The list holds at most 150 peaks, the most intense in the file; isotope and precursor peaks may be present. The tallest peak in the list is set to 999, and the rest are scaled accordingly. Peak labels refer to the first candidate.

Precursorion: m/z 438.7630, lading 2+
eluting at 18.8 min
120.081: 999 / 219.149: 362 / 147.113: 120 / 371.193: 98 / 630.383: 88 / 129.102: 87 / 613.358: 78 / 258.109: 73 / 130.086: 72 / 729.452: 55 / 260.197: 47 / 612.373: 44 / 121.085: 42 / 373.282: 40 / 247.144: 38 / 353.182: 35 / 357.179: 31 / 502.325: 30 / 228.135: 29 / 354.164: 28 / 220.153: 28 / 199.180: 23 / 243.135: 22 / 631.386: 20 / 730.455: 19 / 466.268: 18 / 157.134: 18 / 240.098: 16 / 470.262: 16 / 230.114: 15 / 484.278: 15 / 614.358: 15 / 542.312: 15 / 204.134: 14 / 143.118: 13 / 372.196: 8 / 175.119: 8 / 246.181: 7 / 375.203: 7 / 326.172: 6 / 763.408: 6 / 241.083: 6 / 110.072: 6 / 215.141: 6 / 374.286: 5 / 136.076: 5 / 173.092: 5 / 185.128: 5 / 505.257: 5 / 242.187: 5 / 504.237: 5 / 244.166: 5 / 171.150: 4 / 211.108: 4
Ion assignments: 120.081 -> imm. F, 121.085 -> imm. F M+1, 129.102 -> y1-H2O, 130.086 -> y1-NH3, 147.113 -> y1, 215.141 -> internal EL-CO, 219.149 -> a2, 220.153 -> a2 M+1, 228.135 -> internal VQ, 230.114 -> internal QE-CO, 240.098 -> internal QE-H2O, 242.187 -> y2-H2O, 243.135 -> internal EL, 247.144 -> b2, 258.109 -> internal QE, 260.197 -> y2, 353.182 -> internal QEL-H2O, 357.179 -> internal VQE, 371.193 -> internal QEL, 372.196 -> internal QEL M+1, 373.282 -> y3, 374.286 -> y3 M+1, 375.203 -> b3, 470.262 -> internal VQEL, 484.278 -> internal QELI, 502.325 -> y4, 612.373 -> y5-H2O, 613.358 -> y5-NH3, 614.358 -> y5-NH3 M+1, 630.383 -> y5, 631.386 -> y5 M+1, 729.452 -> y6, 730.455 -> y6 M+1
Best hit: FVQELIK
Assignment confidence: 99%
Modified residues: none; Monoisotopic mass: 875.5117 Da; Matched intensity: 93%; Bond coverage: 6 of 6

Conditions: Digestion of the proteins employed trypsin. Note that the instrument was Q Exactive.